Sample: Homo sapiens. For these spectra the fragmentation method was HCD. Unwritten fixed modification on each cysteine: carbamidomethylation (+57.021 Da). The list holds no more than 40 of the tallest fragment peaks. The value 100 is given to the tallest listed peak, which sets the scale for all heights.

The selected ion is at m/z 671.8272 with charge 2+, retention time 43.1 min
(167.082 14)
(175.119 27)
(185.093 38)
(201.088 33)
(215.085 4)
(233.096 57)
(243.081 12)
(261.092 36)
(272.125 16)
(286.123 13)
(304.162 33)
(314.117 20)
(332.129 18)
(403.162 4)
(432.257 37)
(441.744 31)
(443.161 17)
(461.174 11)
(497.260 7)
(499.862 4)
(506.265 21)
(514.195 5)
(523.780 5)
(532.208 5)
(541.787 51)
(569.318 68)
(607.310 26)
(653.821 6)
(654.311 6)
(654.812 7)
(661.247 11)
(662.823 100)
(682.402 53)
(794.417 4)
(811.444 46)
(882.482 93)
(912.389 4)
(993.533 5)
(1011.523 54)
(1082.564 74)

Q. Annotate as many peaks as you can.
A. 175.119 = y1; 304.162 = y2; 432.257 = y3; 569.318 = y4; 682.402 = y5; 811.444 = y6; 882.482 = y7; 441.744 = y7^2; 1011.523 = y8; 506.265 = y8^2; 1082.564 = y9; 541.787 = y9^2; 607.310 = y10^2; 261.092 = b2; 332.129 = b3; 461.174 = b4; 532.208 = b5; 661.247 = b6; 794.417 = y6-NH3; 497.260 = y8-H2O^2; 243.081 = b2-H2O; 314.117 = b3-H2O; 443.161 = b4-H2O; 514.195 = b5-H2O; 233.096 = a2; 662.823 = p-H2O^2; 201.088 = internal AE; 272.125 = internal AEA

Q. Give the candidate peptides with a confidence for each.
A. EMAEAELHKER - near certain

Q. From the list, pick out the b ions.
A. b2, b3, b4, b5 and b6.

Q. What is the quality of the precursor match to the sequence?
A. theoretical_mz=671.8246; error=+3.8 ppm.

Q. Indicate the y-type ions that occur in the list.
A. y1, y2, y3, y4, y5, y6, y7, y8, y9 and y10.